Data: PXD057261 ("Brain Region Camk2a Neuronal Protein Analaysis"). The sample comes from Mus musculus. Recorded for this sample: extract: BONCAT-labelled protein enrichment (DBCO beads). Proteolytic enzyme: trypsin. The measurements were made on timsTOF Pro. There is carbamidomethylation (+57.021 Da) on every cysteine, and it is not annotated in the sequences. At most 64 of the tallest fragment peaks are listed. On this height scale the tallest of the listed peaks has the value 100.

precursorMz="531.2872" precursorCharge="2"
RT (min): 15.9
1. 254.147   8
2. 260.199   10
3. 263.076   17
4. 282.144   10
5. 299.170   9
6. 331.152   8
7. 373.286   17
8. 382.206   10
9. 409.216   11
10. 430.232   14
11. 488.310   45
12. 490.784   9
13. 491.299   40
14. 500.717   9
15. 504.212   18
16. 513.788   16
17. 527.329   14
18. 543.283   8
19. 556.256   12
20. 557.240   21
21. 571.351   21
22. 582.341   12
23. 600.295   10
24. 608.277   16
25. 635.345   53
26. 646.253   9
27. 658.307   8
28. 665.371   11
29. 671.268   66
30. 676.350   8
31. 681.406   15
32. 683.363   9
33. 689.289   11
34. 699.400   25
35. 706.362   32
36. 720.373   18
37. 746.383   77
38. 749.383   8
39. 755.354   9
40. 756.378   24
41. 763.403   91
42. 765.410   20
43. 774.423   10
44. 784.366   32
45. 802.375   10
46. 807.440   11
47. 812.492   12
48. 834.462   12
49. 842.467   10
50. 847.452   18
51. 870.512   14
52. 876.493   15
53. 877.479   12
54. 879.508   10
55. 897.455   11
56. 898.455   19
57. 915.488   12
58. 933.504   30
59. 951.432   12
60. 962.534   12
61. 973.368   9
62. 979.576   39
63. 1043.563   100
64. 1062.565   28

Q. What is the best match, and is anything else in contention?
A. QGLQM[Oxidation]DILK
Match confidence: firm, 99%

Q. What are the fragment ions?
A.
  260.199 y2
  282.144 b3-17
  299.170 b3
  373.286 y3
  382.206 y6^2
  409.216 b4-18
  430.232 y7-17^2
  488.310 y4
  504.212 LQM[Oxidation]D internal
  556.256 b5-18
  557.240 b5-17
  635.345 y5
  689.289 b6
  746.383 y6-17
  763.403 y6
  784.366 b7-18
  802.375 b7
  812.492 y7-64
  876.493 y7
  897.455 b8-18
  915.488 y8-18
  933.504 y8

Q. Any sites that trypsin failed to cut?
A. None present.

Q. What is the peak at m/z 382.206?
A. At m/z 382.206 the ion is y6^2, which denotes the last 6 residues (QMDILK), charge 2+.

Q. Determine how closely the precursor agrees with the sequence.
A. A theoretical m/z of 531.2866 puts the error at +1.1 ppm.